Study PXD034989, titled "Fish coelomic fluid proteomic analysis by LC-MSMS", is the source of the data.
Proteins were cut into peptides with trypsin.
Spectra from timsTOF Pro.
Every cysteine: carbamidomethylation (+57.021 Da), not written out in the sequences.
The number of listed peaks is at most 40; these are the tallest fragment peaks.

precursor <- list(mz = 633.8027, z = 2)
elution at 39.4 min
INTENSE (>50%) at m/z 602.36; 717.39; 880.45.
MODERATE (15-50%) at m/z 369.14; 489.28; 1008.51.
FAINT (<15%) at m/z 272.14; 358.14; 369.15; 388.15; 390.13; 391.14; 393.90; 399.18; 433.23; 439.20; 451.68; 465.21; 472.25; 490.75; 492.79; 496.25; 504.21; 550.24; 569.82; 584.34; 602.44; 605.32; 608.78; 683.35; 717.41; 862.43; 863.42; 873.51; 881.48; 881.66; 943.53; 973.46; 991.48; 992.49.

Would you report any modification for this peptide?
Nope.

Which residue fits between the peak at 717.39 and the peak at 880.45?
That is a gap of 163.06, so it matches tyrosine (Y) (residue mass 163.06).

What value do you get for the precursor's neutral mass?
Neutral mass: 1265.591 Da; formula: (m/z − 1.00728) × 2.

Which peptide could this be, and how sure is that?
EEQYDLSLNR (very high)

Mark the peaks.
880.45 (y7); 717.39 (y6); 602.36 (y5); 489.28 (y4); 369.14 (b3-H2O); 1008.51 (y8); 472.25 (y4-NH3); 863.42 (y7-NH3); 862.43 (y7-H2O); 496.25 (y8-NH3(2+)); 991.48 (y8-NH3); 272.14 (y2-NH3)

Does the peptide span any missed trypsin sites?
None were missed.

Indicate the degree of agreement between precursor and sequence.
m/z calculated: 633.8017. Resulting error: +1.6 ppm.

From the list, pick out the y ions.
y4, y5, y6, y7 and y8.

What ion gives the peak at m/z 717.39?
The m/z 717.39 peak is y6, meaning the last 6 residues (DLSLNR), charge 1+.